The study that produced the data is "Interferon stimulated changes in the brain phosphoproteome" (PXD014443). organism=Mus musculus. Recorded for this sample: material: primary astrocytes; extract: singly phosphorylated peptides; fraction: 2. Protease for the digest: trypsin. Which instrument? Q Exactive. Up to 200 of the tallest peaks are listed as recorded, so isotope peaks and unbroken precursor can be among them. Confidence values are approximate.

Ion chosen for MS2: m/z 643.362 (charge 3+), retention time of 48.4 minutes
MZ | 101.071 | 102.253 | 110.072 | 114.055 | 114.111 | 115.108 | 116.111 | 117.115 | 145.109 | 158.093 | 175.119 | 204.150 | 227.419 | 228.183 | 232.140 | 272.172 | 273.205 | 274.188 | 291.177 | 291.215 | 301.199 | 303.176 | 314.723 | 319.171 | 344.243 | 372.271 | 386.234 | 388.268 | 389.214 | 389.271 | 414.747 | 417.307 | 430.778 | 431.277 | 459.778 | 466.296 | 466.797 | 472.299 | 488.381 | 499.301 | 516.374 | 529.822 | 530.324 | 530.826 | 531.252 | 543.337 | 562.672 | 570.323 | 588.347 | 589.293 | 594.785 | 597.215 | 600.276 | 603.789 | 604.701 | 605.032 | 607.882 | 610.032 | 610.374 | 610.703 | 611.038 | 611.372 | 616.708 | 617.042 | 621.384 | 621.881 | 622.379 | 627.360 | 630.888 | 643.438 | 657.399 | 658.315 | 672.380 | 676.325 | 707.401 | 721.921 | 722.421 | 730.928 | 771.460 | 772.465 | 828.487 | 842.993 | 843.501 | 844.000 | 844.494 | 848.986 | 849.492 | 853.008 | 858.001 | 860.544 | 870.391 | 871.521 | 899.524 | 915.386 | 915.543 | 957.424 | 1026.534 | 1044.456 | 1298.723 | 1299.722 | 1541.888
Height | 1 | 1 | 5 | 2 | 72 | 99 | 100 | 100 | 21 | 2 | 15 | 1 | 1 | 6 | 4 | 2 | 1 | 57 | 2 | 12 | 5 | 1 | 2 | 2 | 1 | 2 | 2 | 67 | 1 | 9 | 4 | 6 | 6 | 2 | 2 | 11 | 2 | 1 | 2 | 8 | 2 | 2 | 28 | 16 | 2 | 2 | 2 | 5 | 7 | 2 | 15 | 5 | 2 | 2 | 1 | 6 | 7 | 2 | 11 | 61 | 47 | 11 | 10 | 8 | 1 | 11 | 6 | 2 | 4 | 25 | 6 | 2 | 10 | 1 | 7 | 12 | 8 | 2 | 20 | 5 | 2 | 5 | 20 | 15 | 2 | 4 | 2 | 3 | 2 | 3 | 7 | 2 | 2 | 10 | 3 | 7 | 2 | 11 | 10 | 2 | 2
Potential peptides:
1. [iTRAQ4plex]-K[iTRAQ4plex]VS[Phospho]ADGAAK[iTRAQ4plex]AEPK[iTRAQ4plex]	very strong, 99%
Calculated mass: 1927.0627 Da | Explained intensity: 74% | Backbone bonds with an ion: 8 of 12 | Organism: Mus musculus | Order not fixed by the main ion series: S3-D5, G6-A7, A10-E11
Assignments:
117.115	reporter ion
116.111	reporter ion
115.108	reporter ion
114.111	reporter ion
388.268	y2
610.703	prec-H3PO4+++
274.188	y1-NH3
611.038	prec-H3PO4+++ isotope
530.324	y8++
145.109	whole tag
771.460	b5-H3PO4
530.826	y8++ isotope
721.921	b11-H3PO4++
291.215	y1
621.881	b9-H3PO4++
466.296	y6++
611.372	prec-H3PO4+++ 2nd isotope
389.271	y2 isotope
722.421	b11-H3PO4++ isotope
499.301	y3-H2O
588.347	y4
707.401	y12-H3PO4++
430.778	y5++
622.379	b9-H3PO4++ isotope
417.307	b1
657.399	b10-H3PO4++
772.465	b5-H3PO4 isotope
414.747	b6-H3PO4++
860.544	y5
466.797	y6++ isotope
386.234	b5-H3PO4++
488.381	a2
516.374	b2
899.524	b7-H3PO4
828.487	b6-H3PO4
431.277	y5++ isotope
344.243	int(AK[iTRAQ4plex])
472.299	int(GAAK[iTRAQ4plex])
273.205	y1-H2O